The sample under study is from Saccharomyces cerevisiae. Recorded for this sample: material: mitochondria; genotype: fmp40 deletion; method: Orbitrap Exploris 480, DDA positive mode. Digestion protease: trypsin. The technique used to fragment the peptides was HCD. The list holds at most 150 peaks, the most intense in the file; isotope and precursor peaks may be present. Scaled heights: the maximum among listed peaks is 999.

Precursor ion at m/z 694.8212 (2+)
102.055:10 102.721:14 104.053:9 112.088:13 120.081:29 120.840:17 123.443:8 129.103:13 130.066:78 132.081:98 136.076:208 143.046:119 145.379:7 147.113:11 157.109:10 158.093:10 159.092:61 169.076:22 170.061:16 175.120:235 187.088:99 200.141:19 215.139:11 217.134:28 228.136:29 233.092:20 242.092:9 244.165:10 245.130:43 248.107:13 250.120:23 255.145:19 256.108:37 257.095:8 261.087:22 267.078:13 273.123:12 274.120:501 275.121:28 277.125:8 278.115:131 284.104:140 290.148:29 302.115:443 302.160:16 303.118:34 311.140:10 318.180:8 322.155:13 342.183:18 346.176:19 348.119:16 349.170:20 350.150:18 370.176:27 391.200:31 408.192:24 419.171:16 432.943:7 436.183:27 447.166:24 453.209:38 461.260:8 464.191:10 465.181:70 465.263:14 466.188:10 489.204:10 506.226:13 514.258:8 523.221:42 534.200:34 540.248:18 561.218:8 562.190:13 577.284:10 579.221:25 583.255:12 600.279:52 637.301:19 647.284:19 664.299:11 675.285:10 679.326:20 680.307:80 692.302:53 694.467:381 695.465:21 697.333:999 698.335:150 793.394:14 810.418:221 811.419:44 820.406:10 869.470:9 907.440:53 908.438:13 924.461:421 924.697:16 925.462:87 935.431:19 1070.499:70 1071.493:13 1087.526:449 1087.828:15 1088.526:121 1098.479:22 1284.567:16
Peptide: DWYNLPFYDR
ID confidence: 99%
Close rivals: none in contention
Modifications: none; Precursor error: +5.9 ppm; Cleavages seen: 9 of 9; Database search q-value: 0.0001; Source protein: Delta-1-pyrroline-5-carboxylate dehydrogenase, mitochondrial (PUT2, P07275); Residues: 115-124; Precursor neutral mass: 1387.628 Da
What each peak is: 697.33: y5; 274.12: a2; 1087.53: y8; 302.12: b2; 924.46: y7; 175.12: y1; 810.42: y6; 136.08: imm Y; 698.34: y5 isotope; 284.10: b2-H2O; 278.12: YN internal; 1088.53: y8 isotope; 925.46: y7 isotope; 680.31: y5-NH3; 1070.50: y8-NH3; 465.18: b3; 159.09: imm W; 907.44: y7-NH3; 692.30: b5; 600.28: y4; 811.42: y6 isotope; 245.13: PF internal; 523.22: PFYD internal; 453.21: y3; 303.12: b2 isotope; 391.20: YNL internal; 290.15: y2; 228.14: NL internal; 120.08: imm F; 217.13: PF-CO internal; 275.12: a2 isotope; 436.18: y3-NH3; 579.22: b4; 447.17: b3-H2O; 408.19: PFY internal; 250.12: YN-CO internal; 679.33: y5-H2O; 349.17: y5++; 637.30: y9++; 200.14: NL-CO internal; 350.15: WY internal; 793.39: y6-NH3; 322.16: WY-CO internal; 562.19: b4-NH3; 112.09: imm R-NH3; 908.44: y7-NH3 isotope; 273.12: y2-NH3; 583.26: y4-NH3; 466.19: b3 isotope; 157.11: y1-H2O; 311.14: FY internal; 675.29: b5-NH3; 158.09: y1-NH3